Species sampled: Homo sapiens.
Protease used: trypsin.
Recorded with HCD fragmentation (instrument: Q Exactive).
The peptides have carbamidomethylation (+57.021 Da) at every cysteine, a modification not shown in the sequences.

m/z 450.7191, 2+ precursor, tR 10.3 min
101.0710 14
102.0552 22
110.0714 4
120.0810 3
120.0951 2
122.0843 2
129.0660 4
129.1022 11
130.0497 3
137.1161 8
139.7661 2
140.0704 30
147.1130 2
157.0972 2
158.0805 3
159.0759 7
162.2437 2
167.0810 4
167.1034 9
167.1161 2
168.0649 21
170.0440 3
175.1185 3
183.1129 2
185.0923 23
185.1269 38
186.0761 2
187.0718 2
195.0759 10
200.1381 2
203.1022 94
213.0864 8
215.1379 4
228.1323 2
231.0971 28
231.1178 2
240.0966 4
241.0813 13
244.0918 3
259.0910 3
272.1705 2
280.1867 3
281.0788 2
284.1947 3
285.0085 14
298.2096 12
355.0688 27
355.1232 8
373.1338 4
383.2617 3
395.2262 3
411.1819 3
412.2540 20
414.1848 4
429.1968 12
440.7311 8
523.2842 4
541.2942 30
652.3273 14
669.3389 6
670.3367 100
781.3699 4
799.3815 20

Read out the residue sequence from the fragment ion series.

At charge 2+, a precursor m/z of 450.7191 gives a neutral mass of 899.424 Da.

For the y series, read from the C-terminus and start from water plus a proton (19.018):
y1 185.1269: +166.1091 = R(+10.01)
y2 298.2096: +113.0827 = L/I
y3 412.2540: +114.0444 = N
y4 541.2942: +129.0402 = E
y5 670.3367: +129.0425 = E
y6 799.3815: +129.0448 = E
Last y ion to MH+: 101.05 = T

The spectrum is assigned to TEEENLR[+10.0083], calculated mass 899.422 Da. Caveat: nothing in these steps tells L from I.

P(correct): 0.99
Fragment matches:
ion	m/z
Imm-E	102.0552
y1-H2O	167.1161
y1	185.1269
int(NL-CO)	200.1381
a2	203.1022
b2-H2O	213.0864
int(NL)	228.1323
b2	231.0971
int(EE-H2O)	241.0813
int(EN)	244.0918
int(EE)	259.0910
y2	298.2096
int(EEN-H2O)	355.1232
int(EEN)	373.1338
y3-NH3	395.2262
y3	412.2540
y4-H2O	523.2842
y4	541.2942
y5-H2O	652.3273
y5	670.3367
y6-H2O	781.3699
y6	799.3815